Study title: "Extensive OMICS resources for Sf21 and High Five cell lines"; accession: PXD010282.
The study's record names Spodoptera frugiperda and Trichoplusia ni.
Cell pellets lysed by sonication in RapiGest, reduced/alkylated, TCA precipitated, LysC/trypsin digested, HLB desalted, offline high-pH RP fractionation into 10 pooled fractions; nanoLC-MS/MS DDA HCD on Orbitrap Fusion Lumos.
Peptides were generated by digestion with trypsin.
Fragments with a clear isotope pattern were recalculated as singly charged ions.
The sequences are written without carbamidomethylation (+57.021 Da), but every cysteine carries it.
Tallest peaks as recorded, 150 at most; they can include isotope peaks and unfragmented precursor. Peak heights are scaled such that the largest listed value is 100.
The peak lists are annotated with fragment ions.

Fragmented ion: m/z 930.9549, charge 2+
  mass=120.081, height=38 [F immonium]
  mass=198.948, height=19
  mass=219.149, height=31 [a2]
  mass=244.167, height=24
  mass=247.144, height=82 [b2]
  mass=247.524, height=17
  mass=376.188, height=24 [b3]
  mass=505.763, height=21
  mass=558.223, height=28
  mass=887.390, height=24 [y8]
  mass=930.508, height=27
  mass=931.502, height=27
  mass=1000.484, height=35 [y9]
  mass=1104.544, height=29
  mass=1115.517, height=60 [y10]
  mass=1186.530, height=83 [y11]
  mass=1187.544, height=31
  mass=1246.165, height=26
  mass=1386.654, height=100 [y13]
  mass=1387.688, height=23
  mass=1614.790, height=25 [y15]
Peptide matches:
1. VFEVSLADLQADT[-18.0106]DAER [very weak]
2. VFEVSLADLQAD[-18.0106]TDAER [very weak]
3. VFEVSLADLQADTD[-18.0106]AER [very weak]
4. VFEVSLADLQADTDAE[-18.0106]R [very weak]
The peaks do not settle the modification site.
Observed mass: 1859.895 Da